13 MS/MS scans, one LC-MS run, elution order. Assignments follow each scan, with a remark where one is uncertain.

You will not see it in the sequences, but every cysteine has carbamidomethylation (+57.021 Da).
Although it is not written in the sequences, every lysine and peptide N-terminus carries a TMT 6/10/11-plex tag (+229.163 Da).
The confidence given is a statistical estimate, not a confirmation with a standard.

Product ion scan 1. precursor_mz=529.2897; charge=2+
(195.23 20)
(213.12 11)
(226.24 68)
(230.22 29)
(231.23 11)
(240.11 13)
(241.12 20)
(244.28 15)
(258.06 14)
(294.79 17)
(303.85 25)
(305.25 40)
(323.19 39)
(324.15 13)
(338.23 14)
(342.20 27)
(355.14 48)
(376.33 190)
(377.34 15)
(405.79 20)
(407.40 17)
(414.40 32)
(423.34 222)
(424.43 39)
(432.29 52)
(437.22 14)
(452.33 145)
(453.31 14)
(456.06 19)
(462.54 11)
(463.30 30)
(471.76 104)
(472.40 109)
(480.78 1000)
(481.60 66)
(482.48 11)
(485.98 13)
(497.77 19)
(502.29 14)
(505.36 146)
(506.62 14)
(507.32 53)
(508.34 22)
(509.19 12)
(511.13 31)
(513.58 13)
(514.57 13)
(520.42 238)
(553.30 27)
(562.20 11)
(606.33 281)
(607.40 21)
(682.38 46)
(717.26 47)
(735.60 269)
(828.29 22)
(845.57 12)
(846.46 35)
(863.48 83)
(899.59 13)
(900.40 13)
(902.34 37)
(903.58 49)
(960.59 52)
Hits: unknown

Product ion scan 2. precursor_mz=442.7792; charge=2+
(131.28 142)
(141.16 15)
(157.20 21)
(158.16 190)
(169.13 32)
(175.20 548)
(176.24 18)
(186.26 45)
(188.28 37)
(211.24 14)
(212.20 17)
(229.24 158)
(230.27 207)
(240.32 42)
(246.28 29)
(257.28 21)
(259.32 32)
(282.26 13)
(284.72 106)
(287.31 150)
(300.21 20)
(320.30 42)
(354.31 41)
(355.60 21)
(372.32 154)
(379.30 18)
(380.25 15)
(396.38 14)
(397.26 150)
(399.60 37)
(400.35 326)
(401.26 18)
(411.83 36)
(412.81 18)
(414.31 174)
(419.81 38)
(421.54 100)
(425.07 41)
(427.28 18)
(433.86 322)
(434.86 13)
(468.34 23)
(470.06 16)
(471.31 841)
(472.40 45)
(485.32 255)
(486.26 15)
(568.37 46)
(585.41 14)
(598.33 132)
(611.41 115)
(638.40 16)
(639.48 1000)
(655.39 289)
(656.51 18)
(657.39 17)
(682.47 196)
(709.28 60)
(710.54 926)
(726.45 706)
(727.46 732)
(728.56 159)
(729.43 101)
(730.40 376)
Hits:
#1 GIAPAAR (prob. 90%)
Monoisotopic mass: 883.5442 Da | Share of listed intensity explained: 60%
Assignments:
(131.28 142) (?)
(141.16 15) (?)
(157.20 21) (y1-H2O+)
(158.16 190) (y1-NH3+)
(169.13 32) (?)
(175.20 548) (y1+)
(176.24 18) (?)
(186.26 45) (?)
(188.28 37) (?)
(211.24 14) (?)
(212.20 17) (?)
(229.24 158) (y2-NH3+)
(230.27 207) (?)
(240.32 42) (?)
(246.28 29) (y2+)
(257.28 21) (?)
(259.32 32) (a1+)
(282.26 13) (?)
(284.72 106) (?)
(287.31 150) (b1+)
(300.21 20) (?)
(320.30 42) (?)
(354.31 41) (?)
(355.60 21) (?)
(372.32 154) (a2+)
(379.30 18) (?)
(380.25 15) (?)
(396.38 14) (?)
(397.26 150) (y4-NH3+)
(399.60 37) (?)
(400.35 326) (b2+)
(401.26 18) (b2+ M+1)
(411.83 36) (?)
(412.81 18) (?)
(414.31 174) (y4+)
(419.81 38) (?)
(421.54 100) (?)
(425.07 41) (?)
(427.28 18) (?)
(433.86 322) (precursor-H2O++)
(434.86 13) (?)
(468.34 23) (y5-NH3+)
(470.06 16) (?)
(471.31 841) (b3+)
(472.40 45) (b3+ M+1)
(485.32 255) (y5+)
(486.26 15) (y5+ M+1)
(568.37 46) (b4+)
(585.41 14) (?)
(598.33 132) (y6+)
(611.41 115) (?)
(638.40 16) (?)
(639.48 1000) (b5+)
(655.39 289) (?)
(656.51 18) (?)
(657.39 17) (?)
(682.47 196) (a6+)
(709.28 60) (?)
(710.54 926) (b6+)
(726.45 706) (?)
(727.46 732) (?)
(728.56 159) (?)
(729.43 101) (?)
(730.40 376) (?)

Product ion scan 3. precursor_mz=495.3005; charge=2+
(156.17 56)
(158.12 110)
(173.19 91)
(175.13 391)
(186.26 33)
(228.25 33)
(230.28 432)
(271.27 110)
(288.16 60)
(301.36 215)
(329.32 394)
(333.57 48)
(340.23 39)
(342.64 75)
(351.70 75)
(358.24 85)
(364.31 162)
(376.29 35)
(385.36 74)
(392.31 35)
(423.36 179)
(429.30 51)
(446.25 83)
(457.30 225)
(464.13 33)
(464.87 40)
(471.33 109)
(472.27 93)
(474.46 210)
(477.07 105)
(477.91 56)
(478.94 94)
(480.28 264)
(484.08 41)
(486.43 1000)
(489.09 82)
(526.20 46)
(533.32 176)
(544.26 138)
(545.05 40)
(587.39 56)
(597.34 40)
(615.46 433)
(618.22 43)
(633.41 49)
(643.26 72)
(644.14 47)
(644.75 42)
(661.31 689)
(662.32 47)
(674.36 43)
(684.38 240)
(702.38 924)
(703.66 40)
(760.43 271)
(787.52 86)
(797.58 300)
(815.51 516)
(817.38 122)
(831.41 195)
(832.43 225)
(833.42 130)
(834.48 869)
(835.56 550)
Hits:
#1 VQSASLR (prob. 95%)
Monoisotopic mass: 988.5868 Da | Share of listed intensity explained: 52% | From protein: HECT E3 ubiquitin ligase (PAPYR_11101, A0ABQ8U8Q8)
Assignments:
(156.17 56) (?)
(158.12 110) (y1-NH3+)
(173.19 91) (?)
(175.13 391) (y1+)
(186.26 33) (?)
(228.25 33) (?)
(230.28 432) (?)
(271.27 110) (y2-NH3+)
(288.16 60) (y2+)
(301.36 215) (a1+)
(329.32 394) (b1+)
(333.57 48) (?)
(340.23 39) (?)
(342.64 75) (?)
(351.70 75) (?)
(358.24 85) (y3-NH3+)
(364.31 162) (?)
(376.29 35) (?)
(385.36 74) (?)
(392.31 35) (?)
(423.36 179) (?)
(429.30 51) (?)
(446.25 83) (y4+)
(457.30 225) (b2+)
(464.13 33) (?)
(464.87 40) (?)
(471.33 109) (?)
(472.27 93) (?)
(474.46 210) (?)
(477.07 105) (?)
(477.91 56) (?)
(478.94 94) (?)
(480.28 264) (?)
(484.08 41) (?)
(486.43 1000) (precursor-H2O++)
(489.09 82) (?)
(526.20 46) (?)
(533.32 176) (y5+)
(544.26 138) (b3+)
(545.05 40) (?)
(587.39 56) (a4+)
(597.34 40) (b4-H2O+)
(615.46 433) (b4+)
(618.22 43) (?)
(633.41 49) (?)
(643.26 72) (?)
(644.14 47) (?)
(644.75 42) (?)
(661.31 689) (y6+)
(662.32 47) (y6+ M+1)
(674.36 43) (?)
(684.38 240) (b5-H2O+)
(702.38 924) (b5+)
(703.66 40) (?)
(760.43 271) (?)
(787.52 86) (a6+)
(797.58 300) (?)
(815.51 516) (b6+)
(817.38 122) (?)
(831.41 195) (?)
(832.43 225) (?)
(833.42 130) (?)
(834.48 869) (?)
(835.56 550) (?)

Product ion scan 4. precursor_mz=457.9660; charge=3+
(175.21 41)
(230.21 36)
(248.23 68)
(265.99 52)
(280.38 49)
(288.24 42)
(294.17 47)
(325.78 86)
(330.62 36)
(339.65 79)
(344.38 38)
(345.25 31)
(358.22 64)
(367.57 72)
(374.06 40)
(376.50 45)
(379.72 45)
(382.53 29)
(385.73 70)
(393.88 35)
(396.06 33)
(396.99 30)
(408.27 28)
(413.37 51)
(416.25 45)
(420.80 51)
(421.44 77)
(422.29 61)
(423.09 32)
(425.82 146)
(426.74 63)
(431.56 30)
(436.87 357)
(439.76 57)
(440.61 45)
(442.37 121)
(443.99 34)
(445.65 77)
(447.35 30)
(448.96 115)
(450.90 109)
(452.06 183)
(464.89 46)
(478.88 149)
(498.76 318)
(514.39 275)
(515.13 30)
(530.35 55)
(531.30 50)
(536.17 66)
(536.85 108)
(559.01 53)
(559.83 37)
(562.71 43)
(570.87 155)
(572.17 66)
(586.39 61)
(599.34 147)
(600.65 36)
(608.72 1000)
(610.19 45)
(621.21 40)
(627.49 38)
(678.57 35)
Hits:
#1 KQAGIAIGR (prob. 95%)
Monoisotopic mass: 1370.8764 Da | Share of listed intensity explained: 19% | From protein: Pre-mRNA-splicing factor ini1 (PAPYR_6132, A0ABQ8UFX3)
Assignments:
(175.21 41) (y1+)
(230.21 36) (?)
(248.23 68) (?)
(265.99 52) (?)
(280.38 49) (?)
(288.24 42) (?)
(294.17 47) (?)
(325.78 86) (?)
(330.62 36) (?)
(339.65 79) (?)
(344.38 38) (?)
(345.25 31) (?)
(358.22 64) (?)
(367.57 72) (?)
(374.06 40) (?)
(376.50 45) (?)
(379.72 45) (?)
(382.53 29) (?)
(385.73 70) (?)
(393.88 35) (?)
(396.06 33) (?)
(396.99 30) (?)
(408.27 28) (?)
(413.37 51) (?)
(416.25 45) (y4+)
(420.80 51) (?)
(421.44 77) (?)
(422.29 61) (?)
(423.09 32) (?)
(425.82 146) (?)
(426.74 63) (?)
(431.56 30) (?)
(436.87 357) (?)
(439.76 57) (?)
(440.61 45) (?)
(442.37 121) (?)
(443.99 34) (?)
(445.65 77) (?)
(447.35 30) (?)
(448.96 115) (?)
(450.90 109) (?)
(452.06 183) (precursor-H2O+++)
(464.89 46) (?)
(478.88 149) (b5++)
(498.76 318) (?)
(514.39 275) (b6++)
(515.13 30) (?)
(530.35 55) (?)
(531.30 50) (?)
(536.17 66) (?)
(536.85 108) (?)
(559.01 53) (?)
(559.83 37) (?)
(562.71 43) (?)
(570.87 155) (b7++)
(572.17 66) (?)
(586.39 61) (y6+)
(599.34 147) (b8++)
(600.65 36) (?)
(608.72 1000) (?)
(610.19 45) (?)
(621.21 40) (?)
(627.49 38) (?)
(678.57 35) (?)

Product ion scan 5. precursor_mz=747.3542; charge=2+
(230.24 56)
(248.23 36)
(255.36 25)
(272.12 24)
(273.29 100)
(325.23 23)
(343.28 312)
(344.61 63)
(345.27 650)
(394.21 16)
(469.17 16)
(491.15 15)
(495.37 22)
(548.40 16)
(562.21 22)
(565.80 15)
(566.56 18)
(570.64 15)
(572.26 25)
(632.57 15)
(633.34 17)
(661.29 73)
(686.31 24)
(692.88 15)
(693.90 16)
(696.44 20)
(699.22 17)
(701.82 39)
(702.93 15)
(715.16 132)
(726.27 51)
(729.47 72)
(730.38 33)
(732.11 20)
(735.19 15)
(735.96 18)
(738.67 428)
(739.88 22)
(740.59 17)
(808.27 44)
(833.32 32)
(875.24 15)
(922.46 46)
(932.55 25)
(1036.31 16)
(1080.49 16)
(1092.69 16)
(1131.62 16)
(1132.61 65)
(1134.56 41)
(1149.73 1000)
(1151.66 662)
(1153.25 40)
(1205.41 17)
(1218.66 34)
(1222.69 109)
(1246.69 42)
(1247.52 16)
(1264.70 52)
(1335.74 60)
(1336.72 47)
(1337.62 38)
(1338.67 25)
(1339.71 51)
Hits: not identified

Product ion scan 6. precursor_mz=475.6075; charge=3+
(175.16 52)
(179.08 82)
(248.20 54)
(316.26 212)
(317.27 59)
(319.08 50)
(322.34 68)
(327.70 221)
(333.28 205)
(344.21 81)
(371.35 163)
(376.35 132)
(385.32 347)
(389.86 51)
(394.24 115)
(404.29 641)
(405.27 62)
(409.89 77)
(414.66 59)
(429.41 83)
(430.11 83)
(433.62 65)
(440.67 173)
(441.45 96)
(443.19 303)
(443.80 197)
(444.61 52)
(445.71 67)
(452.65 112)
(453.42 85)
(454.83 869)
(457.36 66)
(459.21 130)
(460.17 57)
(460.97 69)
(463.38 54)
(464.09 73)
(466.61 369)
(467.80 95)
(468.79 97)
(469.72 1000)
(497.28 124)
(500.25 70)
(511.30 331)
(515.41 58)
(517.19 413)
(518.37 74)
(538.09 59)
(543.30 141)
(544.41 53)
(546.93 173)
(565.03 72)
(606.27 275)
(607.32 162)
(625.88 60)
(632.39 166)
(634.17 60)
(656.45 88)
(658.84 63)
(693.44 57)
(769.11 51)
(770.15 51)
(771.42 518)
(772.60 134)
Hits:
#1 EAILDHLAGTR (prob. 98%)
Monoisotopic mass: 1423.7986 Da | Share of listed intensity explained: 56% | From protein: Tubulin-specific chaperone D (PAPYR_6254, A0ABQ8UIU1)
Assignments:
(175.16 52) (y1+)
(179.08 82) (?)
(248.20 54) (?)
(316.26 212) (?)
(317.27 59) (?)
(319.08 50) (?)
(322.34 68) (?)
(327.70 221) (y6++)
(333.28 205) (y3+)
(344.21 81) (?)
(371.35 163) (?)
(376.35 132) (y7-H2O++)
(385.32 347) (y7++)
(389.86 51) (?)
(394.24 115) (?)
(404.29 641) (y4+)
(405.27 62) (y4+ M+1)
(409.89 77) (?)
(414.66 59) (?)
(429.41 83) (?)
(430.11 83) (b2+)
(433.62 65) (?)
(440.67 173) (?)
(441.45 96) (?)
(443.19 303) (?)
(443.80 197) (?)
(444.61 52) (?)
(445.71 67) (?)
(452.65 112) (?)
(453.42 85) (?)
(454.83 869) (b6++)
(457.36 66) (?)
(459.21 130) (?)
(460.17 57) (?)
(460.97 69) (?)
(463.38 54) (?)
(464.09 73) (?)
(466.61 369) (?)
(467.80 95) (?)
(468.79 97) (?)
(469.72 1000) (precursor-H2O+++)
(497.28 124) (?)
(500.25 70) (?)
(511.30 331) (b7++)
(515.41 58) (a3+)
(517.19 413) (y5+)
(518.37 74) (y5+ M+1)
(538.09 59) (?)
(543.30 141) (b3+)
(544.41 53) (b3+ M+1)
(546.93 173) (b8++)
(565.03 72) (?)
(606.27 275) (?)
(607.32 162) (?)
(625.88 60) (b10++)
(632.39 166) (?)
(634.17 60) (?)
(656.45 88) (b4+)
(658.84 63) (?)
(693.44 57) (?)
(769.11 51) (?)
(770.15 51) (?)
(771.42 518) (b5+)
(772.60 134) (b5+ M+1)

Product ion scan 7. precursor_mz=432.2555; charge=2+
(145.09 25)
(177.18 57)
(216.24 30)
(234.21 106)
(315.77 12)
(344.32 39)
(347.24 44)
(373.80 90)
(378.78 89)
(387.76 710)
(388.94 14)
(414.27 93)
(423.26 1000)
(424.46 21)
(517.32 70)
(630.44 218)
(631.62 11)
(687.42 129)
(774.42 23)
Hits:
#1 SSLLGSA (prob. 90%)
Monoisotopic mass: 862.4963 Da | Share of listed intensity explained: 61%
Assignments:
(145.09 25) (?)
(177.18 57) (y2+)
(216.24 30) (y3-H2O+)
(234.21 106) (y3+)
(315.77 12) (?)
(344.32 39) (?)
(347.24 44) (y4+)
(373.80 90) (?)
(378.78 89) (?)
(387.76 710) (?)
(388.94 14) (?)
(414.27 93) (?)
(423.26 1000) (precursor-H2O++)
(424.46 21) (?)
(517.32 70) (b3+)
(630.44 218) (b4+)
(631.62 11) (b4+ M+1)
(687.42 129) (b5+)
(774.42 23) (b6+)

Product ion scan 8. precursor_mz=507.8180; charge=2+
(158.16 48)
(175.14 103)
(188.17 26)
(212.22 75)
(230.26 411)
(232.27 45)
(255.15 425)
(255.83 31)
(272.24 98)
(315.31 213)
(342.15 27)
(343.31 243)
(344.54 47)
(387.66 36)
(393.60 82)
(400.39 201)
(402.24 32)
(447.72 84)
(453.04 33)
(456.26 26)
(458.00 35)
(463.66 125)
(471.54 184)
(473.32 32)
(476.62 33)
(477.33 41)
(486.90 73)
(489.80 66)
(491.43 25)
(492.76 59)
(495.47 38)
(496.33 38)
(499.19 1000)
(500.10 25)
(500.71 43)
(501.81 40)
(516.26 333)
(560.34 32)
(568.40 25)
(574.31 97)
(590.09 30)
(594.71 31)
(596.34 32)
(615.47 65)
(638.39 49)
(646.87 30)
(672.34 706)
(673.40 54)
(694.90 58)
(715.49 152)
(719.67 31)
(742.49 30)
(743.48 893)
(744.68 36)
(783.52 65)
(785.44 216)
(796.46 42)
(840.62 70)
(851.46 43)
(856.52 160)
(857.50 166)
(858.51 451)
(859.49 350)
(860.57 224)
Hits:
#1 IGVPFPR (prob. 90%)
Monoisotopic mass: 1013.6225 Da | Share of listed intensity explained: 43% | From protein: Maintenance of ploidy protein mob1 (PAPYR_6537, A0ABQ8UF37)
Assignments:
(158.16 48) (y1-NH3+)
(175.14 103) (y1+)
(188.17 26) (?)
(212.22 75) (?)
(230.26 411) (?)
(232.27 45) (?)
(255.15 425) (y2-NH3+)
(255.83 31) (?)
(272.24 98) (y2+)
(315.31 213) (a1+)
(342.15 27) (?)
(343.31 243) (b1+)
(344.54 47) (?)
(387.66 36) (?)
(393.60 82) (?)
(400.39 201) (b2+)
(402.24 32) (y3-NH3+)
(447.72 84) (?)
(453.04 33) (?)
(456.26 26) (?)
(458.00 35) (?)
(463.66 125) (?)
(471.54 184) (?)
(473.32 32) (?)
(476.62 33) (?)
(477.33 41) (?)
(486.90 73) (?)
(489.80 66) (?)
(491.43 25) (?)
(492.76 59) (?)
(495.47 38) (?)
(496.33 38) (?)
(499.19 1000) (?)
(500.10 25) (?)
(500.71 43) (?)
(501.81 40) (?)
(516.26 333) (y4+)
(560.34 32) (?)
(568.40 25) (a4+)
(574.31 97) (?)
(590.09 30) (?)
(594.71 31) (?)
(596.34 32) (b4+)
(615.47 65) (y5+)
(638.39 49) (?)
(646.87 30) (?)
(672.34 706) (y6+)
(673.40 54) (y6+ M+1)
(694.90 58) (?)
(715.49 152) (a5+)
(719.67 31) (?)
(742.49 30) (?)
(743.48 893) (b5+)
(744.68 36) (?)
(783.52 65) (?)
(785.44 216) (?)
(796.46 42) (?)
(840.62 70) (b6+)
(851.46 43) (?)
(856.52 160) (?)
(857.50 166) (?)
(858.51 451) (?)
(859.49 350) (?)
(860.57 224) (?)

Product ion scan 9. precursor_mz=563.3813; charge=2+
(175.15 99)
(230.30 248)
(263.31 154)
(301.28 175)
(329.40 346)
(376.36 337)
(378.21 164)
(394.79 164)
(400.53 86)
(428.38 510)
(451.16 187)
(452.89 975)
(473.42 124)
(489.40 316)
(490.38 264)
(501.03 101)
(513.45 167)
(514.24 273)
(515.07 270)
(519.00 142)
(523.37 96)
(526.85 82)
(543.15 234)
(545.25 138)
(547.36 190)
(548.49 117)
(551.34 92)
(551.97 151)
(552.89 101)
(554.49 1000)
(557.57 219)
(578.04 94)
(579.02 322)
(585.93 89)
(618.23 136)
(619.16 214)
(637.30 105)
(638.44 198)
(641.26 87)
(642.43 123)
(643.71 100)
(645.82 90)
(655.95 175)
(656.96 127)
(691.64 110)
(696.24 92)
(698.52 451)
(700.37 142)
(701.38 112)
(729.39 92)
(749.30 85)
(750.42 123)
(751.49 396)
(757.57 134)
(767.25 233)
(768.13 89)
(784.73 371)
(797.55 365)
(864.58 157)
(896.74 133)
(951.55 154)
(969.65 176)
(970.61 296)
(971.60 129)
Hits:
#1 VVPLLISR (prob. 95%)
Monoisotopic mass: 1124.7484 Da | Share of listed intensity explained: 28% | From protein: 3'-5' exonuclease (PAPYR_5928, A0ABQ8ULK4)
Assignments:
(175.15 99) (y1+)
(230.30 248) (?)
(263.31 154) (?)
(301.28 175) (a1+)
(329.40 346) (b1+)
(376.36 337) (?)
(378.21 164) (?)
(394.79 164) (?)
(400.53 86) (?)
(428.38 510) (b2+)
(451.16 187) (?)
(452.89 975) (?)
(473.42 124) (?)
(489.40 316) (?)
(490.38 264) (?)
(501.03 101) (?)
(513.45 167) (?)
(514.24 273) (?)
(515.07 270) (?)
(519.00 142) (?)
(523.37 96) (?)
(526.85 82) (?)
(543.15 234) (?)
(545.25 138) (?)
(547.36 190) (?)
(548.49 117) (?)
(551.34 92) (?)
(551.97 151) (?)
(552.89 101) (?)
(554.49 1000) (precursor-H2O++)
(557.57 219) (?)
(578.04 94) (?)
(579.02 322) (?)
(585.93 89) (?)
(618.23 136) (?)
(619.16 214) (?)
(637.30 105) (?)
(638.44 198) (b4+)
(641.26 87) (?)
(642.43 123) (?)
(643.71 100) (?)
(645.82 90) (?)
(655.95 175) (?)
(656.96 127) (?)
(691.64 110) (?)
(696.24 92) (?)
(698.52 451) (y6+)
(700.37 142) (?)
(701.38 112) (?)
(729.39 92) (?)
(749.30 85) (?)
(750.42 123) (?)
(751.49 396) (b5+)
(757.57 134) (?)
(767.25 233) (?)
(768.13 89) (?)
(784.73 371) (?)
(797.55 365) (y7+)
(864.58 157) (b6+)
(896.74 133) (?)
(951.55 154) (?)
(969.65 176) (?)
(970.61 296) (?)
(971.60 129) (?)

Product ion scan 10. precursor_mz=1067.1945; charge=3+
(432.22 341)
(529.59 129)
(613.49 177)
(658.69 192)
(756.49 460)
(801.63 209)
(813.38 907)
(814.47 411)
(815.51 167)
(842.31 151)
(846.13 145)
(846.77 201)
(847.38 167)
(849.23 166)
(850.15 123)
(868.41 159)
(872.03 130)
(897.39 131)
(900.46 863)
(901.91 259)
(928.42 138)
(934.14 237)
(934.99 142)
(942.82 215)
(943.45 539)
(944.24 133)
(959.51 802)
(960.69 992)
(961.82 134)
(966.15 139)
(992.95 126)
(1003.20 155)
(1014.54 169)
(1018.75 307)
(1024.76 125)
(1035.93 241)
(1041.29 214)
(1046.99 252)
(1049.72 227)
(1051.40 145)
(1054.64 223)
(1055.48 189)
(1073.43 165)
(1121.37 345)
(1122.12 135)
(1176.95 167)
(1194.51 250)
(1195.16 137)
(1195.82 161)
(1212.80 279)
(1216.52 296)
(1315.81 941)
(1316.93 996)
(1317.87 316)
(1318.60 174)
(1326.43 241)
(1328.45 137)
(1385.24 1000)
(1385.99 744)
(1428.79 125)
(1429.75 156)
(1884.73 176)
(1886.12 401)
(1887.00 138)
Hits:
#1 GVSAAACLPCVPGQVCSSVGLSGPNLPCR (prob. 90%)
Monoisotopic mass: 3198.5609 Da | Share of listed intensity explained: 36% | From protein: Myosin-2 heavy chain (PAPYR_185, A0ABQ8UV24)
Assignments:
(432.22 341) (y3+)
(529.59 129) (?)
(613.49 177) (?)
(658.69 192) (?)
(756.49 460) (y6+)
(801.63 209) (?)
(813.38 907) (y7+)
(814.47 411) (y7+ M+1)
(815.51 167) (?)
(842.31 151) (?)
(846.13 145) (?)
(846.77 201) (?)
(847.38 167) (?)
(849.23 166) (b15++)
(850.15 123) (?)
(868.41 159) (?)
(872.03 130) (?)
(897.39 131) (?)
(900.46 863) (y8+)
(901.91 259) (?)
(928.42 138) (?)
(934.14 237) (y18-H2O++)
(934.99 142) (?)
(942.82 215) (?)
(943.45 539) (y18++)
(944.24 133) (?)
(959.51 802) (b8+)
(960.69 992) (?)
(961.82 134) (?)
(966.15 139) (?)
(992.95 126) (y19++)
(1003.20 155) (?)
(1014.54 169) (?)
(1018.75 307) (?)
(1024.76 125) (?)
(1035.93 241) (?)
(1041.29 214) (?)
(1046.99 252) (?)
(1049.72 227) (?)
(1051.40 145) (?)
(1054.64 223) (?)
(1055.48 189) (?)
(1073.43 165) (?)
(1121.37 345) (y21++)
(1122.12 135) (?)
(1176.95 167) (?)
(1194.51 250) (b22++)
(1195.16 137) (?)
(1195.82 161) (?)
(1212.80 279) (?)
(1216.52 296) (b10+)
(1315.81 941) (b11+)
(1316.93 996) (?)
(1317.87 316) (?)
(1318.60 174) (?)
(1326.43 241) (?)
(1328.45 137) (b25++ or y25++)
(1385.24 1000) (?)
(1385.99 744) (?)
(1428.79 125) (?)
(1429.75 156) (?)
(1884.73 176) (?)
(1886.12 401) (?)
(1887.00 138) (?)

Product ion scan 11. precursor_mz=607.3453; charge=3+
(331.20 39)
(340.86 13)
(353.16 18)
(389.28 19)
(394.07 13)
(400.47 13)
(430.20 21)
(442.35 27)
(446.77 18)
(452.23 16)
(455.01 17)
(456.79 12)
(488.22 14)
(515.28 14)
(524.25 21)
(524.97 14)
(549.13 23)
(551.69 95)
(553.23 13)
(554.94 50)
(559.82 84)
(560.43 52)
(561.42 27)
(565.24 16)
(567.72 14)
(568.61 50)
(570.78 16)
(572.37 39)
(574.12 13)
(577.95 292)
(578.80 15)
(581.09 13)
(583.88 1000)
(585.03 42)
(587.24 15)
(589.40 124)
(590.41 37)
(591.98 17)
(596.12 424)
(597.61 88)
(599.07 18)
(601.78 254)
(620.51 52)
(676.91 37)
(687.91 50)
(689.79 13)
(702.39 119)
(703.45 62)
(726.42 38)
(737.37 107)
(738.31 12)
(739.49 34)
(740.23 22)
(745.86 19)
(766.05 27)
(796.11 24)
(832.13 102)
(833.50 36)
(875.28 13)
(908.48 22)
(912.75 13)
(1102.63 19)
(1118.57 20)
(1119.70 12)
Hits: unknown

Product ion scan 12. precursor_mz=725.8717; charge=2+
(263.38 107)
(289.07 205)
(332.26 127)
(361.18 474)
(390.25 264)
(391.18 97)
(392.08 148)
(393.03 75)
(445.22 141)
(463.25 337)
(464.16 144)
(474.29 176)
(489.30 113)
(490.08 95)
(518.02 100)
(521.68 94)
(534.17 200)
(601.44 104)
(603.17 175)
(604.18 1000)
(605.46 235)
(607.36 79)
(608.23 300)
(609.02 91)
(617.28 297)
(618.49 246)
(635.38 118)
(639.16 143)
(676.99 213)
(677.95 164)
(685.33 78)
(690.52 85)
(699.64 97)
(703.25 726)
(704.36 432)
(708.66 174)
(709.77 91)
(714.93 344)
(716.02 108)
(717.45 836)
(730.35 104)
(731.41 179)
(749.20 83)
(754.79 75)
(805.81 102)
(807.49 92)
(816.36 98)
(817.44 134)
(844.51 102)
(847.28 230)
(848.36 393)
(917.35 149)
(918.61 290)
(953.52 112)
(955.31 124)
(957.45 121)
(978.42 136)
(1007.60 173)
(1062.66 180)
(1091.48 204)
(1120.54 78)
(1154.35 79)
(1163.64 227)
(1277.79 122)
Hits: no confident match

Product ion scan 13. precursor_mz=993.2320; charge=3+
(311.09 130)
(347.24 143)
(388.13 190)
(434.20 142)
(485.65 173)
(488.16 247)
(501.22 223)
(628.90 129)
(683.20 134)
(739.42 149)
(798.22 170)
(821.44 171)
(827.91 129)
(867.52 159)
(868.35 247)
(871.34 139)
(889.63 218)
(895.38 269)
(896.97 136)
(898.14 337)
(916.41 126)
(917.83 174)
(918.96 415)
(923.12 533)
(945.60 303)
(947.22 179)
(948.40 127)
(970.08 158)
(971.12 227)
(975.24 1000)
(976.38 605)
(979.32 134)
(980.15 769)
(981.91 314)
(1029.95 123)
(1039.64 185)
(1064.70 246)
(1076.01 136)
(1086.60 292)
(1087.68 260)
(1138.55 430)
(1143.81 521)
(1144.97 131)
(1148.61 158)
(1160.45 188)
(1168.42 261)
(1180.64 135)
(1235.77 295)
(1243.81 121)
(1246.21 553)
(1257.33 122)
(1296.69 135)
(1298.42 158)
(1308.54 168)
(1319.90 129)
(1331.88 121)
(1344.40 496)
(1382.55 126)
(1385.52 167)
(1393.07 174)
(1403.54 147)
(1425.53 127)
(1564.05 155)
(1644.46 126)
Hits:
#1 SAIPAGAVVLAQAVEEVGGAEVEITLVR (prob. 75%)
#2 other (prob. 25%)
Assignments:
(311.09 130) (?)
(347.24 143) (?)
(388.13 190) (b2+)
(434.20 142) (?)
(485.65 173) (?)
(488.16 247) (y4+)
(501.22 223) (b3+)
(628.90 129) (?)
(683.20 134) (?)
(739.42 149) (b14++)
(798.22 170) (?)
(821.44 171) (?)
(827.91 129) (?)
(867.52 159) (?)
(868.35 247) (b16++ or a8+)
(871.34 139) (?)
(889.63 218) (?)
(895.38 269) (?)
(896.97 136) (?)
(898.14 337) (?)
(916.41 126) (?)
(917.83 174) (b17++)
(918.96 415) (?)
(923.12 533) (?)
(945.60 303) (?)
(947.22 179) (?)
(948.40 127) (?)
(970.08 158) (?)
(971.12 227) (?)
(975.24 1000) (b19++)
(976.38 605) (?)
(979.32 134) (?)
(980.15 769) (?)
(981.91 314) (?)
(1029.95 123) (?)
(1039.64 185) (?)
(1064.70 246) (?)
(1076.01 136) (?)
(1086.60 292) (y10+)
(1087.68 260) (?)
(1138.55 430) (?)
(1143.81 521) (y11+)
(1144.97 131) (y11+ M+1)
(1148.61 158) (?)
(1160.45 188) (?)
(1168.42 261) (?)
(1180.64 135) (?)
(1235.77 295) (?)
(1243.81 121) (?)
(1246.21 553) (?)
(1257.33 122) (?)
(1296.69 135) (b25++)
(1298.42 158) (?)
(1308.54 168) (?)
(1319.90 129) (?)
(1331.88 121) (?)
(1344.40 496) (?)
(1382.55 126) (?)
(1385.52 167) (?)
(1393.07 174) (?)
(1403.54 147) (?)
(1425.53 127) (?)
(1564.05 155) (?)
(1644.46 126) (?)

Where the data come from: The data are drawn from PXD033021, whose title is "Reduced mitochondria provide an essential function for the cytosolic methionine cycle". Sample from Paratrimastix pyriformis. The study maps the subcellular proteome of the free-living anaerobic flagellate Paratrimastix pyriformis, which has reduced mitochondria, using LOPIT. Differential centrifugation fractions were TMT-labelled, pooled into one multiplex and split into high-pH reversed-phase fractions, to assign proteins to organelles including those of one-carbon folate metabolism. Sample details: material: cells; tmt channels: differential centrifugation subcellular fractions (LOPIT). Proteins were subjected to digestion with trypsin. Which instrument and fragmentation? Orbitrap Fusion and CID. Expect fragment mass errors of up to 0.5 m/z.